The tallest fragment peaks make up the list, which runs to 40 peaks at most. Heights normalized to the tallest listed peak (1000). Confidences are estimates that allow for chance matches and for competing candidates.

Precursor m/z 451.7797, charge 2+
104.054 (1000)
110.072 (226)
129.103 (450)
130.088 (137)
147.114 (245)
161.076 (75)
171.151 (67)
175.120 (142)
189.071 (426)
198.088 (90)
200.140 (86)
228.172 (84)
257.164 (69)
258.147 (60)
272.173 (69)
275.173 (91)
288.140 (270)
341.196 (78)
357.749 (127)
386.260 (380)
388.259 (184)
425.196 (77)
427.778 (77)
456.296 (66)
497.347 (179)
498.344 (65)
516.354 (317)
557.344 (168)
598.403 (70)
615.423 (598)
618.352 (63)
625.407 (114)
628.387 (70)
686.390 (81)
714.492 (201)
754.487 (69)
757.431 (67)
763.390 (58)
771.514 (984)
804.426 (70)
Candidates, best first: {"MGVVKLQK": "99%"}
Modifications: none; Molecular formula: C40H75N11O10S; Calculated monoisotopic mass: 901.5419 Da; Bonds covered: 7 of 7; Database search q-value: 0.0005; Observed mass: 901.545 Da
Fragment matches:
mz,ion
104.054,immonium M
129.103,y1-H2O
130.088,y1-NH3
147.114,y1
161.076,a2
189.071,b2
228.172,int VK
257.164,y2-H2O
258.147,y2-NH3
275.173,y2
288.140,b3
357.749,y6^2
386.260,y7^2
388.259,y3
498.344,y4-H2O
516.354,y4
615.423,y5
628.387,b6
714.492,y6
754.487,y7-NH3
771.514,y7

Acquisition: Recorded for this sample: material: cells; genotype: wild type; treatment: electron donor: ethanol; dose: 20 mM; medium: sulfate basal medium with cobalt and vitamin B12; time: mid-exponential phase. Peptides were produced with trypsin as the protease. How were the spectra acquired? On Orbitrap Exploris 480, using HCD.